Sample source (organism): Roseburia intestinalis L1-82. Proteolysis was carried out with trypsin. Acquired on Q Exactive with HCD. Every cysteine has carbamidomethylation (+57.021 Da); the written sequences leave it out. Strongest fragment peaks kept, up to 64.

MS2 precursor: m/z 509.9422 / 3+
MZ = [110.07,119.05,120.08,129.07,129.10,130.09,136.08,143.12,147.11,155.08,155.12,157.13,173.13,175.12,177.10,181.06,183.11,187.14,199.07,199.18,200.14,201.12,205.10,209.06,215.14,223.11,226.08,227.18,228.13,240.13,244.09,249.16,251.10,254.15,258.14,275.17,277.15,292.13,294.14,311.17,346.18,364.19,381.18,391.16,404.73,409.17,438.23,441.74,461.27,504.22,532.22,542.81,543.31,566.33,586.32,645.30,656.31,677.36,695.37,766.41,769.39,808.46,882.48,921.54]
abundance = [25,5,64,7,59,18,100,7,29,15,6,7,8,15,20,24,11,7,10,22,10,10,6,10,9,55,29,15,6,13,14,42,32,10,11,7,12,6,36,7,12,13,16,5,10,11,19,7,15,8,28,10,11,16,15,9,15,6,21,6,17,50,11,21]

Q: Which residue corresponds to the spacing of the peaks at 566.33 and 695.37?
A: Subtraction gives 129.04, which matches the residue mass of glutamate (E) (129.04).

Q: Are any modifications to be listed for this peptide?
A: No reportable modification.

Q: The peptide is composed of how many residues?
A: Residues: 12.

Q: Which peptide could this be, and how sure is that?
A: ENLSYILEKYQK
Posterior probability: 99%
Competing matches: none in contention

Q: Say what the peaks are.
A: [(129.10, "y(1)-18"), (130.09, "y(1)-17"), (136.08, "immonium Y"), (147.11, "y(1)"), (226.08, "b(2)-18"), (244.09, "b(2)"), (258.14, "y(2)-17"), (275.17, "y(2)"), (346.18, "int. LSY-18"), (364.19, "int. LSY"), (404.73, "y(6)^2+"), (438.23, "y(3)"), (461.27, "y(7)^2+"), (542.81, "y(8)^2+"), (543.31, "y(8)^2+ 13C"), (566.33, "y(4)"), (586.32, "y(9)^2+"), (677.36, "y(5)-18"), (695.37, "y(5)"), (808.46, "y(6)"), (921.54, "y(7)")]